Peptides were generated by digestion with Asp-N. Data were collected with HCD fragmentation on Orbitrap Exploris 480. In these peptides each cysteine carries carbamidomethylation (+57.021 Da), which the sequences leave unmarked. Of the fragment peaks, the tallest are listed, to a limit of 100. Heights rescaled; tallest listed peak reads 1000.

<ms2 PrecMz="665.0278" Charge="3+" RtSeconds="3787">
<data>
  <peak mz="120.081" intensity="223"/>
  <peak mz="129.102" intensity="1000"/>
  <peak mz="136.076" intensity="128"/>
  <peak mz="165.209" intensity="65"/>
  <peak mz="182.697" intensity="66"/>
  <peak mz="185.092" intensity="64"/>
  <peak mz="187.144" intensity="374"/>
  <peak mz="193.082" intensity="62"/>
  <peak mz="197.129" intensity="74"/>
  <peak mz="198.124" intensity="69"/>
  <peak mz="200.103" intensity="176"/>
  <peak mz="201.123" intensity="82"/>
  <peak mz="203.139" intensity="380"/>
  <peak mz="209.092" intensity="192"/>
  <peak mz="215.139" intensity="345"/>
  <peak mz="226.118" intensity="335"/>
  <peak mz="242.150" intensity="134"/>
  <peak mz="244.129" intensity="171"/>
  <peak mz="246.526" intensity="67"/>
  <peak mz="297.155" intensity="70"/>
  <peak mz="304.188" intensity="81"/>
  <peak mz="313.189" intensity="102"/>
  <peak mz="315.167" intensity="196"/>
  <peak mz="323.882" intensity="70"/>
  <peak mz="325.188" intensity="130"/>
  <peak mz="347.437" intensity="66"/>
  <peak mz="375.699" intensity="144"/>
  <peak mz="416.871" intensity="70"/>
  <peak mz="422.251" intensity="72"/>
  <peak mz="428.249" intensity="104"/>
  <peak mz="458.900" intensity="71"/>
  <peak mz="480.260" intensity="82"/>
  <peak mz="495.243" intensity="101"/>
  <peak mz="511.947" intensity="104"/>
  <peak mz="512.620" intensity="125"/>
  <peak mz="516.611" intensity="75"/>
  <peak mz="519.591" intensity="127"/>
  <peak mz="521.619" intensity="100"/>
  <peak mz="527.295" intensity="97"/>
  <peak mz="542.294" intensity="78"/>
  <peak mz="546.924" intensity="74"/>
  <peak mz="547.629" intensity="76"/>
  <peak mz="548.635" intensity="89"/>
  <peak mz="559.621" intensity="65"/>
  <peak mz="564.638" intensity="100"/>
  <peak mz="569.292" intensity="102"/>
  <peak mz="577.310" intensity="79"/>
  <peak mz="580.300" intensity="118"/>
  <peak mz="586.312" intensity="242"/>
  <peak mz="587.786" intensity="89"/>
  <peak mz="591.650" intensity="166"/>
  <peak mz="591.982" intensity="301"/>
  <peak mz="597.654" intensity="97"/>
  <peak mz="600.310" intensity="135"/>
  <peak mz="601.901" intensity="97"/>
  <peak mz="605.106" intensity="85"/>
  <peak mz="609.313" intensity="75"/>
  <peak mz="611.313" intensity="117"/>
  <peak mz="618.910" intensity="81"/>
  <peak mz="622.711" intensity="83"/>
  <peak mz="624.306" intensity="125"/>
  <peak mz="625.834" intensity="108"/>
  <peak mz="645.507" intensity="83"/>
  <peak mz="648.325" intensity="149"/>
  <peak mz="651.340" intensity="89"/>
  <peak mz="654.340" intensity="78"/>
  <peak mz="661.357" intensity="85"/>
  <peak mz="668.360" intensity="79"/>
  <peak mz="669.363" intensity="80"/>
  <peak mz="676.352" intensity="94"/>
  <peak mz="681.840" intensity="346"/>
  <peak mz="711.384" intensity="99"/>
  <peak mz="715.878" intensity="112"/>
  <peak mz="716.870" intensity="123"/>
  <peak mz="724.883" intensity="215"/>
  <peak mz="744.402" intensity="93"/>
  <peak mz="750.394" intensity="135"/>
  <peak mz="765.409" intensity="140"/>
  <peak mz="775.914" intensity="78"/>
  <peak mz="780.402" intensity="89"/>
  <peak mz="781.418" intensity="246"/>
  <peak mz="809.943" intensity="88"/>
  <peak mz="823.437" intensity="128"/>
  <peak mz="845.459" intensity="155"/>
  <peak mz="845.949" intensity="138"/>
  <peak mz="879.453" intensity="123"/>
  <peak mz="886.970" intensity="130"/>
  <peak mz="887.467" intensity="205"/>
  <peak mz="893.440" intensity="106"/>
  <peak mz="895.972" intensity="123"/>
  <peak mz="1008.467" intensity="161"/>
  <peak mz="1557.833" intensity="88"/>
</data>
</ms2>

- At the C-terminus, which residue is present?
  Alanine, A.

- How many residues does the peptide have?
  Length: 18 residues.

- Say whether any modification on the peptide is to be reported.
  No modification to report.

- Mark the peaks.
  203.139: y2
304.188: y3
244.129: b2
315.167: b3
428.249: b4
542.294: b5
750.394: b7
375.699: b7^2
1008.467: b9
724.883: b13^2
781.418: b14^2
845.459: b15^2
895.972: b16^2
226.118: b2-18
297.155: b3-18
715.878: b13-18^2
886.970: b16-18^2
887.467: b16-17^2
313.189: int(IAQ)

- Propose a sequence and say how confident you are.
  1. DKAINAHEEKIAQLQTLA - 99%

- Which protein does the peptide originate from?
  Spectrin alpha chain isoform X1 (LOC113494614, A0A7E5VKL6), residues 1463 to 1480.